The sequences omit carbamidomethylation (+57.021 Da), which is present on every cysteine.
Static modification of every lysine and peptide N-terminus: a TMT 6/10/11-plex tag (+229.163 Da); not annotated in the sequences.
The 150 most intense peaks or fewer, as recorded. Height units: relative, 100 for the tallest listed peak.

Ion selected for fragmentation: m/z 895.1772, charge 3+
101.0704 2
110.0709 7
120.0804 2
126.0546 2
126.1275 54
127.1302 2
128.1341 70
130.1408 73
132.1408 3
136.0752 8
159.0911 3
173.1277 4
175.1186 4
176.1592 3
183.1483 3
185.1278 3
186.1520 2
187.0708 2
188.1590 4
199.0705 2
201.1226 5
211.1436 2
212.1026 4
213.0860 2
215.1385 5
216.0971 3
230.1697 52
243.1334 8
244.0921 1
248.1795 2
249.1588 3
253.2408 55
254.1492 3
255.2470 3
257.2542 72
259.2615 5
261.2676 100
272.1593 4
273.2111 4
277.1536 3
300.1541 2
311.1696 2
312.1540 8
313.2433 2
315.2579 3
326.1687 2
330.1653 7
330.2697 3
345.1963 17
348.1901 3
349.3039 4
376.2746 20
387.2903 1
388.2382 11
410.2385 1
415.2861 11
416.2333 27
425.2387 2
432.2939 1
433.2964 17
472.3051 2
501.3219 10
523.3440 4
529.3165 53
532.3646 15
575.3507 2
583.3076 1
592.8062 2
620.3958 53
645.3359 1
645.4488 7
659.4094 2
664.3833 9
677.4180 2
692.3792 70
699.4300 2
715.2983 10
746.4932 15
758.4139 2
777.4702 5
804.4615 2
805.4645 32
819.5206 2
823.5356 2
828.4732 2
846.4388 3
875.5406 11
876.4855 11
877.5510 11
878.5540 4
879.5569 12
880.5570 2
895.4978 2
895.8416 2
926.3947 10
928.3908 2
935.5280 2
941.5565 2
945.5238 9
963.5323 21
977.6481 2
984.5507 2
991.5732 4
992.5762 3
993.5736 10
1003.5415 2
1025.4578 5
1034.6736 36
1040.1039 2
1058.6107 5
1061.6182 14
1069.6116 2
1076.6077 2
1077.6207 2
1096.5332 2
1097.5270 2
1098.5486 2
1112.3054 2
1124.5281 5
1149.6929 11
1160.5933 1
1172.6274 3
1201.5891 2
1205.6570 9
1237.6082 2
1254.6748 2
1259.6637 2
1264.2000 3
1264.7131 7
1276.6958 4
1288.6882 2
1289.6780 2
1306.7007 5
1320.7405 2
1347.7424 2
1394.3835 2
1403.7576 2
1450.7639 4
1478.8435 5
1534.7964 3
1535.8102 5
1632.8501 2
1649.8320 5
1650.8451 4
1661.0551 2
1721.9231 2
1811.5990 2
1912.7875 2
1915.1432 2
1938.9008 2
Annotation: 376.2746 -> y1, 523.3440 -> y2, 620.3958 -> y3, 977.6481 -> y4, 1034.6736 -> y5, 1149.6929 -> y6, 575.3507 -> y6²⁺, 1264.7131 -> y7, 1478.8435 -> y9, 804.4615 -> y10²⁺, 345.1963 -> b1, 416.2333 -> b2, 529.3165 -> b3, 692.3792 -> b4, 805.4645 -> b5, 876.4855 -> b6, 963.5323 -> b7, 1076.6077 -> b8, 1205.6570 -> b9, 1306.7007 -> b10, 1534.7964 -> b12, 1649.8320 -> b13, 945.5238 -> b7-H2O, 1058.6107 -> b8-H2O, 1288.6882 -> b10-H2O, 388.2382 -> a2, 501.3219 -> a3, 664.3833 -> a4, 777.4702 -> a5, 173.1277 -> internal SL-CO, 185.1278 -> internal AL, 201.1226 -> internal SL, 215.1385 -> internal TL, 243.1334 -> internal LE, 249.1588 -> internal LY-CO, 254.1492 -> internal IAS-H2O, 272.1593 -> internal IAS, 277.1536 -> internal LY, 312.1540 -> internal SLE-H2O, 330.1653 -> internal SLE, 348.1901 -> internal ALY, 387.2903 -> internal GK-CO, 415.2861 -> internal GK, 645.3359 -> internal DN[Deamidated]GK, 659.4094 -> internal GKPF, 120.0804 -> imm F, 136.0752 -> imm Y, 230.1697 -> intact tag, 126.1275 -> reporter ion, 127.1302 -> reporter ion, 128.1341 -> reporter ion, 130.1408 -> reporter ion, 1535.8102 -> b12+i, 1650.8451 -> b13+i
Best hit: DALYIASLETLDN[Deamidated]GKPFK, 0.99
Modifications: deamidation on N13
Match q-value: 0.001
Stretches of unproven order: none

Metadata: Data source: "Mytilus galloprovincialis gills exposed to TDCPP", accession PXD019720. This sample is of Mytilus galloprovincialis origin. Conditions of this sample: run type: fraction series; material: gills; mixed conditions: control, solvent control (acetone) and TDCPP 10 µg/L at 7 and 28 days; extract: high pH reversed-phase peptide fraction; fraction: fraction 5. The proteins had been digested by trypsin. Data were collected on LTQ Orbitrap Elite.